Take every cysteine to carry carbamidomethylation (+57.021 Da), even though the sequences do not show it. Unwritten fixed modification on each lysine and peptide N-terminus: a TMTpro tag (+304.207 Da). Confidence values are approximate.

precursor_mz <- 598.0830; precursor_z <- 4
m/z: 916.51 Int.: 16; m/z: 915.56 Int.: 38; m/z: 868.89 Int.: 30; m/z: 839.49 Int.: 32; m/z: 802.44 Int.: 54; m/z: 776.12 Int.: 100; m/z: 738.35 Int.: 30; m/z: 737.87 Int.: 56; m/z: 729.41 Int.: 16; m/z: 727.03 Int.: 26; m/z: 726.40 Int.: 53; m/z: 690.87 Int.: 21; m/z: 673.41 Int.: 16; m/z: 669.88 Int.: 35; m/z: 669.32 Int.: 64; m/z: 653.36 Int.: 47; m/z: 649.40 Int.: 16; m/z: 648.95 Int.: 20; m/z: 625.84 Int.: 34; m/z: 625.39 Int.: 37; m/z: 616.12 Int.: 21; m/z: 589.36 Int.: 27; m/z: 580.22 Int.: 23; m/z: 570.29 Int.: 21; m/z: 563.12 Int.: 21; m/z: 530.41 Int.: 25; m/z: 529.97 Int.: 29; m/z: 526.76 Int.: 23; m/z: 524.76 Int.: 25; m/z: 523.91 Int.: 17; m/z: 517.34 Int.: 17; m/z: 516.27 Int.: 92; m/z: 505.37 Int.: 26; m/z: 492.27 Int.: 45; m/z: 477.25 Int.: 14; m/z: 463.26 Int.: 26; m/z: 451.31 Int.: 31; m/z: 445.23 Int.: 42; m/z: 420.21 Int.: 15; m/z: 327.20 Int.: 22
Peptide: LSPAELHSLQAVWHAAQAR
Assignment confidence: firm
Mods: only the fixed ones | Formula: C101[13C]7H170N30[15N]2O29 | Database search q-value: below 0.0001 | Protein's organism: Streptomyces formicae | Measured neutral mass: 2388.303 Da
Labelled peaks:
y4	445.23
y5 +A	516.27
y6 +H	653.36
y6^2	327.20
y7 +W	839.49
y7^2	420.21
y11^2	625.84
y12^2 +S	669.32
y13^2 +H	737.87
y13^3	492.27
y14^3 +L	529.97
b4	673.41
b5 +E	802.44
b6 +L	915.56
b7^2 +H	526.76
b8^2 +S	570.29
b10^2 +LQ	690.87
b11^2 +A	726.40
b12^2 +V	776.12
b13^2 +W	868.89
a2	477.25
b2 or y9^2	505.37
y5+i	517.34
b6+i	916.51

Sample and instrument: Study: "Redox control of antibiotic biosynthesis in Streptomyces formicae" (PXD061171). The sample derives from Streptomyces formicae. Sample details: material: whole-cell biomass; medium: SFM agar; time: 5 days growth. The protease here was trypsin. Measured on Orbitrap Eclipse (CID). Fragment m/z values are accurate only to about 0.5.